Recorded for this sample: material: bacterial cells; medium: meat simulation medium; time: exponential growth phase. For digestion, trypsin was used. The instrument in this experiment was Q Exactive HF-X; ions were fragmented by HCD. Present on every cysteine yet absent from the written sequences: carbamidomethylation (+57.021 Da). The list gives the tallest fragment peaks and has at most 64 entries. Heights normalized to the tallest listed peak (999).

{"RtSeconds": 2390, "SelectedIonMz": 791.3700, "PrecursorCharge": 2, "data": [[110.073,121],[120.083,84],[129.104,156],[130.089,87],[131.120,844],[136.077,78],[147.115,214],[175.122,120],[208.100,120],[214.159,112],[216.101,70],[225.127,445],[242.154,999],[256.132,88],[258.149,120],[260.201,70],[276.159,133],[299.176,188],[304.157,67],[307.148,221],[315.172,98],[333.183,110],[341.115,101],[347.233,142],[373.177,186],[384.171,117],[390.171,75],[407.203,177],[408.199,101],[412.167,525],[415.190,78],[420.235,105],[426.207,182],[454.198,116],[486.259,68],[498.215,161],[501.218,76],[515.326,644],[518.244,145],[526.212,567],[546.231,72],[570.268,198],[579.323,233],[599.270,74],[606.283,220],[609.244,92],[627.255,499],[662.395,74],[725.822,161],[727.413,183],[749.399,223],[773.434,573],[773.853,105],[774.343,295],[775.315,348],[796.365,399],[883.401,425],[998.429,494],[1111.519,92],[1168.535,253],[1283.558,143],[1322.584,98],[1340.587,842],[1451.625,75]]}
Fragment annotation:
y1	147.115
y2	276.159
y3	407.203
y4	570.268
y6	796.365
y7	883.401
y8	998.429
y9	1111.519
y10	1168.535
y11	1283.558
y12	1340.587
b2	242.154
b3	299.176
y1-H2O	129.104
y1-NH3	130.089
y2-H2O	258.149
y3-NH3	390.171
y12-H2O	1322.584
y13-NH3	1451.625
y13-H2O²⁺	725.822
b2-NH3	225.127
b5-NH3	454.198
a2	214.159
int(GIDS)	373.177
Y immonium	136.077
Candidates, best first:
1. LQGN(+0.98)GIDSPEYMEK - 0.99
Mods: deamidation on N4; Elemental formula: C67H104N16O26S; Calculated monoisotopic mass: 1580.7028 Da; Share of listed intensity explained: 44%; Bonds covered: 11 of 13; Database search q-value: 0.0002; Order taken from the database: L1-Q2, P9-E10